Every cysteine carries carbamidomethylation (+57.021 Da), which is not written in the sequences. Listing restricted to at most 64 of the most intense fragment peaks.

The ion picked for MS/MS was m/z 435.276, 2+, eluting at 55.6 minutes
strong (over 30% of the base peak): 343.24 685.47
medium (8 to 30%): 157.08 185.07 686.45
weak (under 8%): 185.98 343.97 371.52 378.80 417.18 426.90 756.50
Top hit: IAPNITIK, 90%
Mods: none | Theoretical neutral mass: 868.5382 Da | Intensity explained: 94% | Backbone bonds with an ion: 2 of 7 | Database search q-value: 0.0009 | From protein: Probable transaldolase (tal, A0A7V9Z5J5) | Position in protein: 76-83 | Order not shown by the fragments: P3-K8
What each peak is:
157.08  a2
185.07  b2
343.24  y6^2+
378.80  y7^2+
685.47  y6
686.45  y6 iso1
756.50  y7

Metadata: In terms of species, the sample is from Thermaerobacillus caldiproteolyticus. Sample details: strain: 1A02591; material: culture supernatant (secretome); medium: casein medium (0.3% casein, 0.2% yeast extract, artificial seawater, pH 7.5); time: 12 h growth at 55°C; extract: TCA/acetone precipitated proteins, trypsin digest; genome: JAEILW000000000. Proteolysis was carried out with trypsin. Measured on LTQ Orbitrap Elite (CID). MS2 resolution: low (0.5 m/z tolerance).